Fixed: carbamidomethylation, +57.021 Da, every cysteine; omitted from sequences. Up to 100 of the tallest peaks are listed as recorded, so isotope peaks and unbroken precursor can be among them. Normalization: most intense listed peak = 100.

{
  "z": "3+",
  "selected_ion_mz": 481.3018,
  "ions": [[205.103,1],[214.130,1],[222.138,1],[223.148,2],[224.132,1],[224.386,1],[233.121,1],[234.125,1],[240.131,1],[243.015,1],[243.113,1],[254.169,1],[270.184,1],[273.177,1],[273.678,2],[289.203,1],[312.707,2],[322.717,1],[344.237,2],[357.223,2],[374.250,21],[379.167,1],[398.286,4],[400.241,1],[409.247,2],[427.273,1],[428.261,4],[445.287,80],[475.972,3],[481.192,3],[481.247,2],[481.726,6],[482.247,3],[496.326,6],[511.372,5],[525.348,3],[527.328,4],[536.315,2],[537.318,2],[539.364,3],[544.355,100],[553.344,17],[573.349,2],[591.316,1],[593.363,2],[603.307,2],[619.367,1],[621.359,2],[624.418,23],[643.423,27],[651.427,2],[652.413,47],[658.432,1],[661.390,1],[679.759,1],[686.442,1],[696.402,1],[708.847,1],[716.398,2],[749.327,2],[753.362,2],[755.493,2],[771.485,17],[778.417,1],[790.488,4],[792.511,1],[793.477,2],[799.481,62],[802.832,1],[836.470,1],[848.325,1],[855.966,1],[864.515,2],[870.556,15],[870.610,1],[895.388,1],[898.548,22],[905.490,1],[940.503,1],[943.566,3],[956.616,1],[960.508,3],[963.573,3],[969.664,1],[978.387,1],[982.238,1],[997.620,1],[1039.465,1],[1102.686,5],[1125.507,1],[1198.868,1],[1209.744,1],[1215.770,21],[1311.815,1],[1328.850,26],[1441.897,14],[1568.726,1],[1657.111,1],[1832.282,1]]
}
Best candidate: (ac)-ALLRGVFVVAAKR
Confidence: 99%
Modifications: acetylation on the N-terminus; Molecular formula: C67H116N20O15; Monoisotopic mass: 1440.8929 Da; Error: -6.5 ppm; Intensity explained: 84%; Backbone bonds with an ion: 10 of 12; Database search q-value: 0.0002; Protein: 3-ketoacyl-CoA thiolase, mitochondrial (ACAA2, P42765); Residues: 2-14; Species: Homo sapiens; Observed mass: 1440.884 Da; Residues whose order the peaks leave open: A11-R13
Marked peaks:
| m/z | ion |
|---|---|
| 374.250 | y3+ +AKR |
| 445.287 | y4+ +A |
| 223.148 | y4++ |
| 544.355 | y5+ +V |
| 643.423 | y6+ +V |
| 790.488 | y7+ +F |
| 1102.686 | y10+ +RGV |
| 1215.770 | y11+ +L |
| 1328.850 | y12+ +L |
| 496.326 | b4+ |
| 553.344 | b5+ +G |
| 652.413 | b6+ +V |
| 799.481 | b7+ +F |
| 400.241 | b7++ |
| 898.548 | b8+ +V |
| 997.620 | b9+ +V |
| 357.223 | y3-NH3+ |
| 427.273 | y4-H2O+ |
| 428.261 | y4-NH3+ |
| 527.328 | y5-NH3+ |
| 1311.815 | y12-NH3+ |
| 536.315 | b5-NH3+ |
| 525.348 | a5+ |
| 624.418 | a6+ |
| 771.485 | a7+ |
| 870.556 | a8+ |
| 1441.897 | parent+ |
| 214.130 | internal RG |

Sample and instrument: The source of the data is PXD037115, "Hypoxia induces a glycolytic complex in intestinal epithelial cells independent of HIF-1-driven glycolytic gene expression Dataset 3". Sample origin: Homo sapiens. The sample: strain: Caco-2; material: cells. Proteolysis was carried out with trypsin. What were the spectra measured on? Q Exactive. Note that fragments of known charge are reported as if singly charged.